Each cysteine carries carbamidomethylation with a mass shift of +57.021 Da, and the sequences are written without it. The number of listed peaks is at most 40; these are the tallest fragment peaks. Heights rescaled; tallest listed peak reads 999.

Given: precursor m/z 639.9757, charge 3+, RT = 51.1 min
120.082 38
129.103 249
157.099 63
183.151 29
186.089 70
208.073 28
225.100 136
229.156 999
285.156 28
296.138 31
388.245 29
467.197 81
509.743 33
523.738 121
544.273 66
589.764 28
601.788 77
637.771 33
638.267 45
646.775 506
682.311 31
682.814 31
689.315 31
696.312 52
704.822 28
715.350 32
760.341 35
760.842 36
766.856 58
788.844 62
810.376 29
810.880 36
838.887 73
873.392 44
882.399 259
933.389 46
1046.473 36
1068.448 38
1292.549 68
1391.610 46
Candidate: SHAQQHEDLMDVQGLPI - 99%
Modifications: none
Formula: C81H128N24O28S
Theoretical neutral mass: 1916.9051 Da
Bonds covered: 10 of 16
Organism: Trichoplusia ni
Order taken from the database: S1-H2, Q4-H6, E7-D8, M10-D11, P16-I17
What each peak is:
- y2, 229.16
- b2, 225.10
- b3, 296.14
- b6, 689.32
- b8, 933.39
- b8 2+, 467.20
- b9, 1046.47
- b9 2+, 523.74
- b11, 1292.55
- b11 2+, 646.78
- b12, 1391.61
- b12 2+, 696.31
- b13 2+, 760.34
- b14 2+, 788.84
- b11-H2O 2+, 637.77
- b11-NH3 2+, 638.27
- internal QG, 186.09
- internal VQG, 285.16
- b13 2+ isotope, 760.84

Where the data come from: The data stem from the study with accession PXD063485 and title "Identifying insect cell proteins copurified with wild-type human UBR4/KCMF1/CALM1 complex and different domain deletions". Sampled organism(s): Trichoplusia ni. The proteins underwent trypsin digestion. The instrument in this experiment was Orbitrap Exploris 480; ions were fragmented by HCD.